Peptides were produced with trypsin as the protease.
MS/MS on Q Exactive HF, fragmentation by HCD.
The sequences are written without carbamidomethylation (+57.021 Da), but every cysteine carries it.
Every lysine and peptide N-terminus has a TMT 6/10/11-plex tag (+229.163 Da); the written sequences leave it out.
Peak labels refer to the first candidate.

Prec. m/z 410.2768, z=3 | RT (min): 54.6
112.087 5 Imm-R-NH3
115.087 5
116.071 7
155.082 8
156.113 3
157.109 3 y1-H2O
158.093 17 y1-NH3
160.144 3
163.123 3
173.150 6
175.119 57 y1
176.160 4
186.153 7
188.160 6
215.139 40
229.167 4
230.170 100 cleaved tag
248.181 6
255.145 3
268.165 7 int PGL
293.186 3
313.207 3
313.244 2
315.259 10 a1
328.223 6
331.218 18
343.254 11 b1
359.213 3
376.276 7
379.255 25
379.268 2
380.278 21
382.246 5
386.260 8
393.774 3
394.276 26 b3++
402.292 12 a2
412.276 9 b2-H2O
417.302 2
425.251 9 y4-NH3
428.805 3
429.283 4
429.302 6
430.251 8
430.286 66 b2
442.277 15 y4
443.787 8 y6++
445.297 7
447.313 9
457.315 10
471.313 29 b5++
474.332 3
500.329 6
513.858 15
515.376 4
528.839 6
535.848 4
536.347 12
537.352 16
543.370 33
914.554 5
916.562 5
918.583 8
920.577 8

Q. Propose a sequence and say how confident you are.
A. ISKPGLR
Certainty: 95%